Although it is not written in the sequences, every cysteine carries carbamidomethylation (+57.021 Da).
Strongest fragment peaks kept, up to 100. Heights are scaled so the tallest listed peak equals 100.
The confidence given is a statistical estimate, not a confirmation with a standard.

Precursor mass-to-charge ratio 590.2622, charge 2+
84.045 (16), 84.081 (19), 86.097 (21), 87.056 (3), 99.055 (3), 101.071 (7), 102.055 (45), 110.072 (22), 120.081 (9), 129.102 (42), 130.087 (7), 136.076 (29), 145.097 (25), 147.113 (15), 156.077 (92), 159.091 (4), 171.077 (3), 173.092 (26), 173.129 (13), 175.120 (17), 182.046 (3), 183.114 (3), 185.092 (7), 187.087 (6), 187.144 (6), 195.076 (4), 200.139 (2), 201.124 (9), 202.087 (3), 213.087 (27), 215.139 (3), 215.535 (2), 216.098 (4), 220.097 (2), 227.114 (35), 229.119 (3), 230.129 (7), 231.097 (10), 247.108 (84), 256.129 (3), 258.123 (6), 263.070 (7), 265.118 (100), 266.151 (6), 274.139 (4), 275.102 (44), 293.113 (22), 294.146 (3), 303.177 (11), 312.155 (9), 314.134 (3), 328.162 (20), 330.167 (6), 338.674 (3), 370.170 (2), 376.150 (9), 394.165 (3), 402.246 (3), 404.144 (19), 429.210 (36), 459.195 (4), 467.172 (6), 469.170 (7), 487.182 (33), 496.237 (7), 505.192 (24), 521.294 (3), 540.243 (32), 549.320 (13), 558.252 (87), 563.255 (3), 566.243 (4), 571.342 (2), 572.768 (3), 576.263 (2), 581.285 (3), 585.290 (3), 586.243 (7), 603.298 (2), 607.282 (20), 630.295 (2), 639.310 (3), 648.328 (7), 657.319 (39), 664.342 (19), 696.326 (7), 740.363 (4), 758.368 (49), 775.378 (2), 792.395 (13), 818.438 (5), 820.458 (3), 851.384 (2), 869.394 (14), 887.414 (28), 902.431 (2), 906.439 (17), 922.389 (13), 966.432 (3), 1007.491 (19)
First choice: EYETVETTAH
Confidence in the match: 0.99
Modified residues: none | Chemical formula: C50H74N12O21 | Calculated monoisotopic mass: 1178.5091 Da | Intensity explained: 61% | Protein: Tetraspanin (A0A7M7LM93) | Protein positions: 233-242 | Species: Nasonia vitripennis
Fragment annotation: y1 at 156.077, y2 at 227.114, y3 at 328.162, y4 at 429.210, y5 at 558.252, y6 at 657.319, y7 at 758.368, y8 at 887.414, b2 at 293.113, y5-H2O at 540.243, y6-H2O at 639.310, y7-H2O at 740.363, y8-H2O at 869.394, b2-H2O at 275.102, b3-H2O at 404.144, b4-H2O at 505.192, a1 at 102.055, a2 at 265.118, a3 at 394.165, internal TA-CO at 145.097, internal TA at 173.092, internal TV-CO at 173.129, internal TV-H2O at 183.114, internal TV at 201.124, internal ET-H2O at 213.087, internal VE at 229.119, internal ET at 231.097, internal TTA-H2O at 256.129, internal TTA at 274.139, internal ETV-H2O at 312.155, internal ETV at 330.167, immonium E-H2O at 84.045, immonium H at 110.072, immonium Y at 136.076

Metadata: The material is from Nasonia vitripennis. Digest: trypsin. These spectra were measured on Q Exactive HF.